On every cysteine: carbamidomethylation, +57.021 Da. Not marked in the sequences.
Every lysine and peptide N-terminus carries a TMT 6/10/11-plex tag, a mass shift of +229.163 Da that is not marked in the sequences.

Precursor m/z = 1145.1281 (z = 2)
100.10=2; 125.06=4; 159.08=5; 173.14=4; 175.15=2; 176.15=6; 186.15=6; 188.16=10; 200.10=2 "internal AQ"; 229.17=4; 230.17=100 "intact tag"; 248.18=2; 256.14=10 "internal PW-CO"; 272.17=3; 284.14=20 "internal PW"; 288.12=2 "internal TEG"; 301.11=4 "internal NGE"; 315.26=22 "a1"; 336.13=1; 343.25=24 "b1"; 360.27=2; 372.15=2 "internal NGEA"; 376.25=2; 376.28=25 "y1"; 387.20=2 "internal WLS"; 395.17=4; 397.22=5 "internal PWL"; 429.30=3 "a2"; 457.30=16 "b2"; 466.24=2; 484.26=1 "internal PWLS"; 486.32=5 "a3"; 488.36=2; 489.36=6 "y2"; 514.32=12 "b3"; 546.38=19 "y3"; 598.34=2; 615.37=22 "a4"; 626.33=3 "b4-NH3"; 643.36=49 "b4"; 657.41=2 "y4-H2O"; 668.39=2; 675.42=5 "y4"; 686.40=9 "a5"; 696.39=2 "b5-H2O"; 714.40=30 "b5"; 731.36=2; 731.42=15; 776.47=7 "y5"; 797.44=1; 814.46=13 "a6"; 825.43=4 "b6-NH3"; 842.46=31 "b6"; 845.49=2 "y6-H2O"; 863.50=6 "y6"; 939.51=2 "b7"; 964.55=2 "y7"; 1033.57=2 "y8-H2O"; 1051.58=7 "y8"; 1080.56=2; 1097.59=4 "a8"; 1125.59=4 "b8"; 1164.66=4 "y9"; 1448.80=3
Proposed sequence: INGEAQPWLSTSTEGLK
Assignment confidence: 99%
Molecular formula: C96[13C]8H167N23[15N]2O32
Monoisotopic mass: 2288.2418 Da
Matched intensity: 85%
Cleavages seen: 16 of 16
Taxon: Homo sapiens
Measured neutral mass: 2288.242 Da
Residues the ladder does not order: none

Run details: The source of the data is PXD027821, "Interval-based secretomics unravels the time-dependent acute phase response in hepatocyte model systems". The biological material was derived from Homo sapiens. Experimental condition: material: secretome (cell culture supernatant). The protease used was trypsin. Instrument | Q Exactive.